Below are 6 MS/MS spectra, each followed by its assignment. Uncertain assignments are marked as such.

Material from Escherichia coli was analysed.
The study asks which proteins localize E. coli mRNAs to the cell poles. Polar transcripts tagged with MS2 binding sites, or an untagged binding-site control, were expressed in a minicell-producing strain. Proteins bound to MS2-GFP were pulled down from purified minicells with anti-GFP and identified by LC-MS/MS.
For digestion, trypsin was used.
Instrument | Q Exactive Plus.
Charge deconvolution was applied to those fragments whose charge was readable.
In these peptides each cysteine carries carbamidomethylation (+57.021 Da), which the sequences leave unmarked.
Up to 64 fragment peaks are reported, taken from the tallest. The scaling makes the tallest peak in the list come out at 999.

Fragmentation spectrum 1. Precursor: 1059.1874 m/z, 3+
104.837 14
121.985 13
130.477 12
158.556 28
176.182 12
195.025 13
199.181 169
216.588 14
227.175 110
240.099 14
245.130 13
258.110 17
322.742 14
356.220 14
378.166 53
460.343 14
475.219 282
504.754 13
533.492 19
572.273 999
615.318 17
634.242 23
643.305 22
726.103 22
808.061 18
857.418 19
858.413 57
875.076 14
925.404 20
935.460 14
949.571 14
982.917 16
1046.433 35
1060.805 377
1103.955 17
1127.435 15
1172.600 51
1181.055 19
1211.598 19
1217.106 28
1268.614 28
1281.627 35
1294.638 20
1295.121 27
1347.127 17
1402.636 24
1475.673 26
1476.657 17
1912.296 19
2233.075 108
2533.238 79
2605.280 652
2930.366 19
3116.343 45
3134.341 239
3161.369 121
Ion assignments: y3+ +PFD at 378.166; y4+ +P at 475.219; y5+ +P at 572.273; y6+ +A at 643.305; b2+ +II at 227.175; b3+ +E at 356.220; b5+ +QM at 615.318; b23+ at 2533.238; y12-NH3+ at 1294.638; a2+ at 199.181; internal-EQ-H2O at 240.099; internal-PF at 245.130; internal-EQ at 258.110
Peptide: IIEQMEAQGIVSEQGHNGNREVLAPPPFD (0.90)

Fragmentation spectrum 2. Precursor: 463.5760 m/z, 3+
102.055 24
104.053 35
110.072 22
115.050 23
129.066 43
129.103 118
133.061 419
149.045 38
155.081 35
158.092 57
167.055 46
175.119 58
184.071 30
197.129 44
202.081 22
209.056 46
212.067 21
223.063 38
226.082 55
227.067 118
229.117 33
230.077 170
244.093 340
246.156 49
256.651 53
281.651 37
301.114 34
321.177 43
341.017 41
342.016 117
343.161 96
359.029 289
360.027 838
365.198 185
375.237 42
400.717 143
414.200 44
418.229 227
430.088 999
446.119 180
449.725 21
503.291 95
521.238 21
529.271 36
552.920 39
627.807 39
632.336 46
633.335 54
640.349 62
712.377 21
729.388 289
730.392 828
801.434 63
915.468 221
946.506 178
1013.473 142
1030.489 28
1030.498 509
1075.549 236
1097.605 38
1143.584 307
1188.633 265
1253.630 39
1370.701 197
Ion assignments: y1+ +R at 175.119; y5++ at 281.651; y8+ +LRD at 946.506; y9+ +E at 1075.549; y10+ +L at 1188.633; y1-NH3+ at 158.092; y9-H2O++ at 529.271; a1+ at 102.055
Peptide: EALELRDGDKSR (0.90)

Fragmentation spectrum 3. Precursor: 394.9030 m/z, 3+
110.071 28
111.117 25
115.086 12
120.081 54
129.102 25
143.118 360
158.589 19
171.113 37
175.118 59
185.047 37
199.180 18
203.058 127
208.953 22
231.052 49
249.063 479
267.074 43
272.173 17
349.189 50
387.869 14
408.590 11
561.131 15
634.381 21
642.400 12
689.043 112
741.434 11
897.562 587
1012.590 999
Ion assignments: y1+ +R at 175.118; y2+ +P at 272.173; y6+ at 642.400; y8+ +VR at 897.562; y9+ +D at 1012.590; b2+ +GL at 171.113; a2+ at 143.118
Peptide: GLDVRTGVLPR (0.95)

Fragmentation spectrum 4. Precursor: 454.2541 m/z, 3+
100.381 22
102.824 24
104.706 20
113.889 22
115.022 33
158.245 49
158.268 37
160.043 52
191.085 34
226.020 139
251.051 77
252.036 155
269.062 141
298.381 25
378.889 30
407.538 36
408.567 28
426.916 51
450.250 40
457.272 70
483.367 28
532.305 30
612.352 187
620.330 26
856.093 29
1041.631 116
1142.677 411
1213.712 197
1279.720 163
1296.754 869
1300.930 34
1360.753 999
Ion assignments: y8++ at 457.272; y9+ +K at 1041.631; y10+ +T at 1142.677; y11+ +A at 1213.712; a2+ at 191.085; parent+ at 1360.753
Peptide: M[Oxidation]ATKNGRQVLAR (0.90)

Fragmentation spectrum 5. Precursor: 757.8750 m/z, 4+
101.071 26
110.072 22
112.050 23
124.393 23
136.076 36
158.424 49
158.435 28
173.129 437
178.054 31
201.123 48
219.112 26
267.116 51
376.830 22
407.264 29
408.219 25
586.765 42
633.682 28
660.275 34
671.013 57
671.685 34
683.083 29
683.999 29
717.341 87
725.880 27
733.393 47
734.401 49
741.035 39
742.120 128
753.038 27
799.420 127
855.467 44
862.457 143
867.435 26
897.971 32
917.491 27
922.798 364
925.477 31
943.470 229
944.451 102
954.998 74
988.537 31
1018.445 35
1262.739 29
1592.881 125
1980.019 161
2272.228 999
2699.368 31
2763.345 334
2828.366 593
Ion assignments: y13++ at 733.393; y15++ +LM at 855.467; y18+++ +PGM[Oxidation] at 671.013; y26+ at 2828.366; y26+++ at 943.470; b2+ +TV at 201.123; b10+ at 1018.445; b12++ +PG at 586.765; b13++ +M[Oxidation] at 660.275; a2+ at 173.129; immonium Q at 101.071; immonium H at 110.072; immonium Y at 136.076
Peptide: TVDDRPYGGGPGM[Oxidation]LMM[Oxidation]VQPLRDAIHAAK (0.50)

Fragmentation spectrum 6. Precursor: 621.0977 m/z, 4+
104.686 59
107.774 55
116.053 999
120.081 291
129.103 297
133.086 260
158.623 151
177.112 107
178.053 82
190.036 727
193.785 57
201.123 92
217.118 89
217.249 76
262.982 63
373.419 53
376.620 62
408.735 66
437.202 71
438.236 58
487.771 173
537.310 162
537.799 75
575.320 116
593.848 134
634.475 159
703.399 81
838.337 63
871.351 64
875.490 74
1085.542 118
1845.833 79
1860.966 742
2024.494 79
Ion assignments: y6+ at 575.320; y9++ +ATQ at 438.236; y10++ +V at 487.771; y11++ +V at 537.310; y12++ +I at 593.848; b11+ at 1085.542
Peptide: GAVETAEKLDAPLIVVATQGGKSAR (0.90)